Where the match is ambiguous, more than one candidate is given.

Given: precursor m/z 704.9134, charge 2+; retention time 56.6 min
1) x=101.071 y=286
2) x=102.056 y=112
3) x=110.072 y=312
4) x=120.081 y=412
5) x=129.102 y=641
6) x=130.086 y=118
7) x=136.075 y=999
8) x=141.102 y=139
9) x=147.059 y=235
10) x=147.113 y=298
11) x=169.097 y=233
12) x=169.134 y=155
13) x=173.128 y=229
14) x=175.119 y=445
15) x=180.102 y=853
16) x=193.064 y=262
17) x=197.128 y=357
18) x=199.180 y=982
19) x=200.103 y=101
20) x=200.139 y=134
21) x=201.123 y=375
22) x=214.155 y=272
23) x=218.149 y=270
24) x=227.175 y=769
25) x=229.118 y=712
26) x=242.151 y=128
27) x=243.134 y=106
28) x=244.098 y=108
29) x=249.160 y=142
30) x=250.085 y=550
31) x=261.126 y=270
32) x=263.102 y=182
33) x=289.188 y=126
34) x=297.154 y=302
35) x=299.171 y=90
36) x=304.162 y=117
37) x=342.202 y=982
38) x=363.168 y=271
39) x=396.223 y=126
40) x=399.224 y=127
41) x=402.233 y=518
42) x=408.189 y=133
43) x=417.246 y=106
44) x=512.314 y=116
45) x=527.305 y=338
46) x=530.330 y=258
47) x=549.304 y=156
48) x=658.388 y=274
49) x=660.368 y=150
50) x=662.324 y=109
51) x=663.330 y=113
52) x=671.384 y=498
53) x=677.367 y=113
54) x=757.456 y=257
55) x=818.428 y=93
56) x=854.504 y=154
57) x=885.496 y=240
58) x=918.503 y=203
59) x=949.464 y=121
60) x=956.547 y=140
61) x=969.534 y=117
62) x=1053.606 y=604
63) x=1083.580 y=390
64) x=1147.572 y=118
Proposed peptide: LLEPAQVQQLAAK
Confidence in the match: 99%
Calculated monoisotopic mass: 1407.8086 Da
Bond coverage: 9 of 12
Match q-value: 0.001
Organism: Sus scrofa
Precursor neutral mass: 1407.812 Da
Fragment matches:
1) x=101.071 y=286 "imm. Q"
2) x=102.056 y=112 "imm. E"
3) x=110.072 y=312 "unknown"
4) x=120.081 y=412 "unknown"
5) x=129.102 y=641 "y1-H2O"
6) x=130.086 y=118 "y1-NH3"
7) x=136.075 y=999 "unknown"
8) x=141.102 y=139 "unknown"
9) x=147.059 y=235 "unknown"
10) x=147.113 y=298 "y1"
11) x=169.097 y=233 "unknown"
12) x=169.134 y=155 "unknown"
13) x=173.128 y=229 "unknown"
14) x=175.119 y=445 "unknown"
15) x=180.102 y=853 "unknown"
16) x=193.064 y=262 "unknown"
17) x=197.128 y=357 "unknown"
18) x=199.180 y=982 "a2"
19) x=200.103 y=101 "unknown"
20) x=200.139 y=134 "y2-H2O"
21) x=201.123 y=375 "y2-NH3"
22) x=214.155 y=272 "unknown"
23) x=218.149 y=270 "y2"
24) x=227.175 y=769 "b2"
25) x=229.118 y=712 "unknown"
26) x=242.151 y=128 "unknown"
27) x=243.134 y=106 "unknown"
28) x=244.098 y=108 "unknown"
29) x=249.160 y=142 "unknown"
30) x=250.085 y=550 "unknown"
31) x=261.126 y=270 "unknown"
32) x=263.102 y=182 "unknown"
33) x=289.188 y=126 "y3"
34) x=297.154 y=302 "PAQ internal"
35) x=299.171 y=90 "AQV internal"
36) x=304.162 y=117 "unknown"
37) x=342.202 y=982 "unknown"
38) x=363.168 y=271 "unknown"
39) x=396.223 y=126 "PAQV internal"
40) x=399.224 y=127 "unknown"
41) x=402.233 y=518 "unknown"
42) x=408.189 y=133 "unknown"
43) x=417.246 y=106 "unknown"
44) x=512.314 y=116 "unknown"
45) x=527.305 y=338 "y10(2+)"
46) x=530.330 y=258 "y5"
47) x=549.304 y=156 "unknown"
48) x=658.388 y=274 "y6"
49) x=660.368 y=150 "unknown"
50) x=662.324 y=109 "unknown"
51) x=663.330 y=113 "unknown"
52) x=671.384 y=498 "unknown"
53) x=677.367 y=113 "unknown"
54) x=757.456 y=257 "y7"
55) x=818.428 y=93 "unknown"
56) x=854.504 y=154 "unknown"
57) x=885.496 y=240 "unknown"
58) x=918.503 y=203 "unknown"
59) x=949.464 y=121 "unknown"
60) x=956.547 y=140 "y9"
61) x=969.534 y=117 "unknown"
62) x=1053.606 y=604 "y10"
63) x=1083.580 y=390 "unknown"
64) x=1147.572 y=118 "unknown"

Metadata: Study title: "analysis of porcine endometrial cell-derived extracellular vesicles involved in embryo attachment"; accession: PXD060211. The sample originates from Sus scrofa domesticus. The study asks how hormone treatment of primary porcine endometrial cells changes the protein cargo of their secreted extracellular vesicles and their effect on embryo attachment. Vesicles from untreated cells and from cells treated with diestrus-like estradiol plus progesterone were compared by proteomics, with three biological replicates per group. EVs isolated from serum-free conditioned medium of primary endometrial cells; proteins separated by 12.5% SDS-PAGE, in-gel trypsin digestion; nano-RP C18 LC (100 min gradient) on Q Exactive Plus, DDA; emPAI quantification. Experimental condition: strain: primary endometrial cells; material: extracellular vesicles from cell culture medium; medium: DMEM without fetal bovine serum. Peptides were generated by digestion with trypsin.